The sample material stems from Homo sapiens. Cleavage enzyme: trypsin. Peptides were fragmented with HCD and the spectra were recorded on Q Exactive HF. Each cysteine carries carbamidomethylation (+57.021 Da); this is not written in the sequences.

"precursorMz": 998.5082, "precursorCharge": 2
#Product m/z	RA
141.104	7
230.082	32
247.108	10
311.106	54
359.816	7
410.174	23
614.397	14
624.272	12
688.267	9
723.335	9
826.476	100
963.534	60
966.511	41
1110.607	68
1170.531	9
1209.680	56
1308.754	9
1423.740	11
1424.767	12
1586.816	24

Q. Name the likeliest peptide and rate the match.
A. YM[Oxidation]VYDVVFHPDALALAR
Estimated probability: 99%

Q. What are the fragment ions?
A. y8 826.48; y10 1110.61; y9 963.53; y11 1209.68; b2 311.11; y14 1586.82; b3 410.17; y6 614.40; b2-64 247.11; b6-64 723.34; b9 1170.53; y12 1308.75; b5 688.27

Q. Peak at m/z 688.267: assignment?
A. The peak at m/z 688.267 is the ion b5, which here means the first 5 residues (YMVYD), charge 1+.